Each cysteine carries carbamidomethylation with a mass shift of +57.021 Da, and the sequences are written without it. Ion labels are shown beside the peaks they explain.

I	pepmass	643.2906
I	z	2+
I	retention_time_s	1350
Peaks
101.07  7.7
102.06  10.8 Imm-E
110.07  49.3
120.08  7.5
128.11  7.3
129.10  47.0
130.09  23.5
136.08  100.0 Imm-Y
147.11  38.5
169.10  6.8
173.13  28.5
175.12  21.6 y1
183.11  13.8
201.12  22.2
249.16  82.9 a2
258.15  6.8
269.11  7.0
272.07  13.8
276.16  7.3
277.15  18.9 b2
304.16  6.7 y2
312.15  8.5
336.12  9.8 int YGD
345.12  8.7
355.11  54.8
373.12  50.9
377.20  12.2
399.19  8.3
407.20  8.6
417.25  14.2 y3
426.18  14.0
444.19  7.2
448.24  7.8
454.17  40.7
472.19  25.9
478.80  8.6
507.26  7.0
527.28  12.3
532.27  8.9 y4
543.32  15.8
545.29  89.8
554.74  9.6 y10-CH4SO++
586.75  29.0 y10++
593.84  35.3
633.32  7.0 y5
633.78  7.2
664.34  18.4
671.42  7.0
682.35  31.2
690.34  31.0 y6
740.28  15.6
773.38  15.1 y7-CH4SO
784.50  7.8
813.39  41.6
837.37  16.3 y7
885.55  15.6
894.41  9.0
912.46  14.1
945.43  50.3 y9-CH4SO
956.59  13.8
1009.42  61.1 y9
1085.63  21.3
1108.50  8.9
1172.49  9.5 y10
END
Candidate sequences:
1. IYGDM(ox)GTDIER 99%
PTMs: oxidation on M5; Calculated monoisotopic mass: 1284.5656 Da; Matched intensity: 35%; Backbone bonds with an ion: 9 of 10; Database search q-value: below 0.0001; Neutral mass: 1284.567 Da

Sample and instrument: Taxonomy: Giardia duodenalis assemblage B. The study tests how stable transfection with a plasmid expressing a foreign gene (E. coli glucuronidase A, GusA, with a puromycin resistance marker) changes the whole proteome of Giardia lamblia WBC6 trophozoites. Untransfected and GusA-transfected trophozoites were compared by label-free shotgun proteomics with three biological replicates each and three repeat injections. Sample conditions: strain: WBC6; material: trophozoites; genotype: wild type (untransfected); medium: modified TYI-S-33. Protease used: trypsin. Mass spectrometer: Q Exactive HF. Fragmentation method: HCD.